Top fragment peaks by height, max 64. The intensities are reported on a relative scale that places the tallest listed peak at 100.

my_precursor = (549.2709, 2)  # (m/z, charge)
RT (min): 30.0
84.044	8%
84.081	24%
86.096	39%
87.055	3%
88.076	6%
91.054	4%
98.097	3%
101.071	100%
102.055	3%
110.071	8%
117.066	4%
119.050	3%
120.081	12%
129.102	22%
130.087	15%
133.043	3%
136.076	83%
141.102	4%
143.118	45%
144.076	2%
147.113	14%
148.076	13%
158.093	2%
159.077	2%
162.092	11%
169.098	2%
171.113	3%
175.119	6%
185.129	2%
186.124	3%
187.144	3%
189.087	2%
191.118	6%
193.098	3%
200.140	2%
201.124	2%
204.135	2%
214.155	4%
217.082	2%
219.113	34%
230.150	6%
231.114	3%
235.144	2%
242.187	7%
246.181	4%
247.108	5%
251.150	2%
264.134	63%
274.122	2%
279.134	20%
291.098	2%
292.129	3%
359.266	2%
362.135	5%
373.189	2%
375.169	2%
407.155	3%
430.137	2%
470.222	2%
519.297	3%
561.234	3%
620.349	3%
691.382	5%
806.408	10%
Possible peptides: {"[+57.0215]-AYDATC[+57.0215]LVK": "75%", "other": "25%"}
Fragment ions:
84.044	8% [n/a]
84.081	24% [K-NH3 immonium]
86.096	39% [L/I immonium]
87.055	3% [n/a]
88.076	6% [n/a]
91.054	4% [n/a]
98.097	3% [n/a]
101.071	100% [a1]
102.055	3% [n/a]
110.071	8% [n/a]
117.066	4% [n/a]
119.050	3% [n/a]
120.081	12% [n/a]
129.102	22% [y1-H2O]
130.087	15% [y1-NH3]
133.043	3% [C(cam) immonium]
136.076	83% [Y immonium]
141.102	4% [n/a]
143.118	45% [n/a]
144.076	2% [n/a]
147.113	14% [y1]
148.076	13% [n/a]
158.093	2% [n/a]
159.077	2% [n/a]
162.092	11% [n/a]
169.098	2% [n/a]
171.113	3% [n/a]
175.119	6% [n/a]
185.129	2% [n/a]
186.124	3% [n/a]
187.144	3% [n/a]
189.087	2% [n/a]
191.118	6% [n/a]
193.098	3% [n/a]
200.140	2% [n/a]
201.124	2% [n/a]
204.135	2% [n/a]
214.155	4% [n/a]
217.082	2% [n/a]
219.113	34% [n/a]
230.150	6% [n/a]
231.114	3% [n/a]
235.144	2% [n/a]
242.187	7% [n/a]
246.181	4% [y2]
247.108	5% [n/a]
251.150	2% [n/a]
264.134	63% [a2]
274.122	2% [b2-H2O]
279.134	20% [n/a]
291.098	2% [n/a]
292.129	3% [b2]
359.266	2% [y3]
362.135	5% [n/a]
373.189	2% [internal C[+57.0215]LV]
375.169	2% [internal TC[+57.0215]L]
407.155	3% [b3]
430.137	2% [n/a]
470.222	2% [n/a]
519.297	3% [y4]
561.234	3% [b5-H2O]
620.349	3% [y5]
691.382	5% [y6]
806.408	10% [y7]

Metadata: The digest was prepared with trypsin. Note that fragmentation was by HCD.